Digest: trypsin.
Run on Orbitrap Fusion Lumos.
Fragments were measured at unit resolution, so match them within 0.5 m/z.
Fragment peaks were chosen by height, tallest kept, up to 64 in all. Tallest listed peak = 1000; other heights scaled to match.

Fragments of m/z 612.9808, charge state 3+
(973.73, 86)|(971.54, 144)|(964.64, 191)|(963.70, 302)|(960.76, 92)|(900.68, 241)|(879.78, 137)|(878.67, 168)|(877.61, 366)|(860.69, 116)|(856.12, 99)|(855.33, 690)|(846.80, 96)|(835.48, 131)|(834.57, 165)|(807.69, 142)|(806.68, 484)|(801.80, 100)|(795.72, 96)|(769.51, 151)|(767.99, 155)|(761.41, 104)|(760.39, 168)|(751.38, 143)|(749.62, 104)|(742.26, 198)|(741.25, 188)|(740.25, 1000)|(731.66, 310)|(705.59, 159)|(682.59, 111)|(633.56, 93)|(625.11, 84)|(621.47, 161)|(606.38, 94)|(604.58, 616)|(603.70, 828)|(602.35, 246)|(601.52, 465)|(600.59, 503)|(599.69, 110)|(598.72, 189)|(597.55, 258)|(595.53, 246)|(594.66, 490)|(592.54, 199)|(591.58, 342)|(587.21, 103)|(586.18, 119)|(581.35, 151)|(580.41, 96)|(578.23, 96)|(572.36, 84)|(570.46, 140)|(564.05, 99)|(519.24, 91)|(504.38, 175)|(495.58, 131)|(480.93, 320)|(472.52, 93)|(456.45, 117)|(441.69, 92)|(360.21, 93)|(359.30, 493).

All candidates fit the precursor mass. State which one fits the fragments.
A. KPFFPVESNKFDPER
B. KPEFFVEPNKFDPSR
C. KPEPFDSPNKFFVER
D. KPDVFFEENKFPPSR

Answer: B
Matched b and y ions per candidate: 2 for A, 12 for B, 7 for C and 8 for D.

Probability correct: 99%
Assigned peaks: 740.25 b12^2 | 855.33 y14^2 | 359.30 y3 | 594.66 y10^2 | 806.68 y13^2 | 877.61 b7 | 480.93 y8^2 | 878.67 b7 iso1 | 682.59 b11^2 | 360.21 y3 iso1